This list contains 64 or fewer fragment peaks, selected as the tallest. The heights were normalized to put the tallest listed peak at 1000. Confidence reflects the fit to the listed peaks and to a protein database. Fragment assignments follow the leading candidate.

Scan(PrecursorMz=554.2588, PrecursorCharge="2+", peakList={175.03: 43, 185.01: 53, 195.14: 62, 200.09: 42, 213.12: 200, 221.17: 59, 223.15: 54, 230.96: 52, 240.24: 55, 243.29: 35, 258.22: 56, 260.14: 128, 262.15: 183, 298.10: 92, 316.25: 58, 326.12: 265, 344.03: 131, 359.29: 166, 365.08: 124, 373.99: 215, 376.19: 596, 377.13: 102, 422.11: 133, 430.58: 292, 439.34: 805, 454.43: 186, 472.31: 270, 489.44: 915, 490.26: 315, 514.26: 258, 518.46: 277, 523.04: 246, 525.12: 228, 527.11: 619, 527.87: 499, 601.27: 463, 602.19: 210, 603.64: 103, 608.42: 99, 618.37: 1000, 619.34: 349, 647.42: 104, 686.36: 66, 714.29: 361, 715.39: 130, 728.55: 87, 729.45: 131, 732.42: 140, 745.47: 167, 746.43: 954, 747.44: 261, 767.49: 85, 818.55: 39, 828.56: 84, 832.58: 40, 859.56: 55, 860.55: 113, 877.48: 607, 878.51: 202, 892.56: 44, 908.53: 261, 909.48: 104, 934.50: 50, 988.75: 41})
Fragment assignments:
175.03 y1 +R
262.15 y2 +S
618.37 y5 +QDL
878.51 y7 +M[+15.9949]I
377.13 b3 +NDM[+15.9949]
213.12 b2-NH3
472.31 y4-H2O or b4-H2O
619.34 y5+i
Best match: NDM[+15.9949]IQDLSR
Estimated probability: 0.99
Elemental formula: C43H74N14O18S
Precursor error: +0.4 ppm
Intensity explained: 17%
Bonds covered: 5 of 8
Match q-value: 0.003
Observed mass: 1106.503 Da
Stretches of unproven order: N1-D2, Q5-L7

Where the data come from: The protease used was trypsin. Data were collected on LTQ Orbitrap Velos. The fragment scans are low resolution (about ±0.5 m/z).